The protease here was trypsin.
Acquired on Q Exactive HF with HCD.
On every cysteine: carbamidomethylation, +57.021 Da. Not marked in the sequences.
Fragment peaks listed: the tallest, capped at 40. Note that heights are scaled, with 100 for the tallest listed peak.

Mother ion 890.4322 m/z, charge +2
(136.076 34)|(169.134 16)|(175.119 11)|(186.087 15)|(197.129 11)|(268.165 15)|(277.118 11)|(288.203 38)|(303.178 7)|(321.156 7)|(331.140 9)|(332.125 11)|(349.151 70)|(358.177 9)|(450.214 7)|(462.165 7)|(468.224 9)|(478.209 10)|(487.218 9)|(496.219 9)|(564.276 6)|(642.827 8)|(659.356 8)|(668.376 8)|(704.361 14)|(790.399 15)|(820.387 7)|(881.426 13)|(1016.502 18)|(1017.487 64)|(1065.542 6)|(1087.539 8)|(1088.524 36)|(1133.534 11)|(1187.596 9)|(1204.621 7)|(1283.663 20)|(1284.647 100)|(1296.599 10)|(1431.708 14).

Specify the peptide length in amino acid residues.
Its length is 16 residues.

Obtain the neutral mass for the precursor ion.
A neutral mass of 1778.850 Da follows from (m/z − 1.00728) × 2.

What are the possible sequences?
QGYFPVAPTDTAQ[Deamidated]DIR
Match confidence: 0.95
Runners-up: none close

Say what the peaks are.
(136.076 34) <immonium Y>|(169.134 16) <internal-PV-CO>|(175.119 11) <y1>|(186.087 15) <b2>|(197.129 11) <internal-PV>|(268.165 15) <internal-PVA>|(277.118 11) <n/a>|(288.203 38) <y2>|(303.178 7) <n/a>|(321.156 7) <a3>|(331.140 9) <b3-H2O>|(332.125 11) <b3-NH3>|(349.151 70) <b3>|(358.177 9) <n/a>|(450.214 7) <n/a>|(462.165 7) <n/a>|(468.224 9) <a4>|(478.209 10) <b4-H2O>|(487.218 9) <n/a>|(496.219 9) <b4>|(564.276 6) <n/a>|(642.827 8) <y12++>|(659.356 8) <n/a>|(668.376 8) <n/a>|(704.361 14) <y6>|(790.399 15) <n/a>|(820.387 7) <n/a>|(881.426 13) <prec-H2O++>|(1016.502 18) <n/a>|(1017.487 64) <y9>|(1065.542 6) <n/a>|(1087.539 8) <n/a>|(1088.524 36) <y10>|(1133.534 11) <n/a>|(1187.596 9) <y11>|(1204.621 7) <n/a>|(1283.663 20) <n/a>|(1284.647 100) <y12>|(1296.599 10) <n/a>|(1431.708 14) <y13>.